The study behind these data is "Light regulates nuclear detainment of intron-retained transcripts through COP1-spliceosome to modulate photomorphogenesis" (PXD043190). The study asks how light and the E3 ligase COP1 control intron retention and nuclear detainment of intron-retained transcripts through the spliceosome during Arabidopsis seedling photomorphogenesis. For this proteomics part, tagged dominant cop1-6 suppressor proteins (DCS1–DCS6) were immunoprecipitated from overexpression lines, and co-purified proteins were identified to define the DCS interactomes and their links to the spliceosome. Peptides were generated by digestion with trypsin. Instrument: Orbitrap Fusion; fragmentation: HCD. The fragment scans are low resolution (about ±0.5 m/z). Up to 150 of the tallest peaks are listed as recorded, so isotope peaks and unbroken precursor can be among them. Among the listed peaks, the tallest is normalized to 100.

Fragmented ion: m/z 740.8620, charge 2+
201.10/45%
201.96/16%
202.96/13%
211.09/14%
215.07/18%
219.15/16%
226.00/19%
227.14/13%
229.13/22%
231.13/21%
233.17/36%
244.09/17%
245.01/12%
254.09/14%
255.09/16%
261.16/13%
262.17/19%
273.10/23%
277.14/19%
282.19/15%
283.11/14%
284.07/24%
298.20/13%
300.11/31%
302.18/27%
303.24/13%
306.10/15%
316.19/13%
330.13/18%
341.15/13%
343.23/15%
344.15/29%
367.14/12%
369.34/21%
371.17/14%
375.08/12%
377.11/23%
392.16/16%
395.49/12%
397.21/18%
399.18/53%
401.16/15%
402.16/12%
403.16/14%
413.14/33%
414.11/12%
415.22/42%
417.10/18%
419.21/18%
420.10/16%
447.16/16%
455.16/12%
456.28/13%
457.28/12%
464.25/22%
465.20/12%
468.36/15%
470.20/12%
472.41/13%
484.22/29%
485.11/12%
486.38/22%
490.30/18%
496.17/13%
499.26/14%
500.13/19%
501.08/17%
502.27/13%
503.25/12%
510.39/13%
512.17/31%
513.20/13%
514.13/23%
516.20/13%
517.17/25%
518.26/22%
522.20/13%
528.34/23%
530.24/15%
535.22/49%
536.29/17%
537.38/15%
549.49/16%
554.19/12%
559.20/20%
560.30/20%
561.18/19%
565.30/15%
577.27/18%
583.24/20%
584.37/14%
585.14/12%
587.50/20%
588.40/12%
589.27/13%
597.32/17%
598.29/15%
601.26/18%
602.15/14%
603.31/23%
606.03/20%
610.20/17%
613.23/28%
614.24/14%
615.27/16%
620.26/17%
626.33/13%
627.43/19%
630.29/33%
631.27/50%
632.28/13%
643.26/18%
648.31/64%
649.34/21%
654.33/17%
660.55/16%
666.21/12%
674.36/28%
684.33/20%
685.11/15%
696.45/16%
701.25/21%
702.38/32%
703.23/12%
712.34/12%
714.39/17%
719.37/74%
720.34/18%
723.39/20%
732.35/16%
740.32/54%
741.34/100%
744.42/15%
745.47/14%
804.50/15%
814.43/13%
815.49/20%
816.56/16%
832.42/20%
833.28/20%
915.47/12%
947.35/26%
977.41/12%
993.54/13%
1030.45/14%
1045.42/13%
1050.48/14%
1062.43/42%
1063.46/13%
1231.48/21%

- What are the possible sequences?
  ASNFDIALDDVSIT [0.99]

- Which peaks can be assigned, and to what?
  b7 = 719.37; b6 = 648.31; b6-NH3 or y6-H2O = 631.27; b5 = 535.22; b10 = 1062.43; y2 = 233.17; b6-H2O = 630.29; b9 = 947.35; b5-H2O = 517.17; b3 = 273.10; y6 = 649.34; b8 = 832.42; b7 isotope = 720.34; y4 = 419.21; b5 isotope = 536.29; a4 = 392.16; b3-H2O = 255.09; y7-H2O = 744.42; b4-NH3 = 403.16; b8-H2O = 814.43; b10 isotope = 1063.46; b10-NH3 = 1045.42

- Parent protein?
  Prohibitin-2, mitochondrial (PHB2, Q9ZNT7), residues 167 to 180 (shared; other genes: 1).

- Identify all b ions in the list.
  b3, b5, b6, b7, b8, b9 and b10.